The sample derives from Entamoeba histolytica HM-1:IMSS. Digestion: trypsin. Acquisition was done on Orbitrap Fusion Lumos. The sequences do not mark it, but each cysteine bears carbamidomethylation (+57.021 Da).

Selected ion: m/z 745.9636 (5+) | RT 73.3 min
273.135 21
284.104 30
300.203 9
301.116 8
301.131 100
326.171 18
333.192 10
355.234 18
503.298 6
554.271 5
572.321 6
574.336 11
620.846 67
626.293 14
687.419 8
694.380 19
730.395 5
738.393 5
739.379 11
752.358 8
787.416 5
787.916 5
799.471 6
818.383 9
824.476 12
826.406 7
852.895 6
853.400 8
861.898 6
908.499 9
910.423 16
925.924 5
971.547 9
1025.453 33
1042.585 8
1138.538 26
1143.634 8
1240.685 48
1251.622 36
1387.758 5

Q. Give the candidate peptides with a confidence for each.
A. YHPDIISPNTHVNM[Oxidation]SQSTNDAFPTAFHIAGLWK
Confidence: confident
Alternatives: nothing close

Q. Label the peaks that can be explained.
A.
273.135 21 a2+
284.104 30 unassigned
300.203 9 unassigned
301.116 8 internal-NDA
301.131 100 b2+
326.171 18 internal-PDI
333.192 10 y2+
355.234 18 unassigned
503.298 6 y4+
554.271 5 internal-PTAFH
572.321 6 y10++
574.336 11 y5+
620.846 67 y11++
626.293 14 b5+
687.419 8 y6+
694.380 19 y12++
730.395 5 unassigned
738.393 5 unassigned
739.379 11 b6+
752.358 8 unassigned
787.416 5 y14++
787.916 5 y14++ 13C
799.471 6 unassigned
818.383 9 b14++
824.476 12 y7+
826.406 7 b7+
852.895 6 b15-H2O++
853.400 8 unassigned
861.898 6 b15++
908.499 9 unassigned
910.423 16 unassigned
925.924 5 b16++
971.547 9 y8+
1025.453 33 unassigned
1042.585 8 y9+
1138.538 26 unassigned
1143.634 8 y10+
1240.685 48 y11+
1251.622 36 unassigned
1387.758 5 y12+
Probably co-isolated: LQLLDGTFDDSLR (2+, m/z 746.89): b3+ 355.234, y6+ 752.358, y7+ 853.400, y8+ 910.423, y9+ 1025.453, y10+ 1138.538, y11+ 1251.622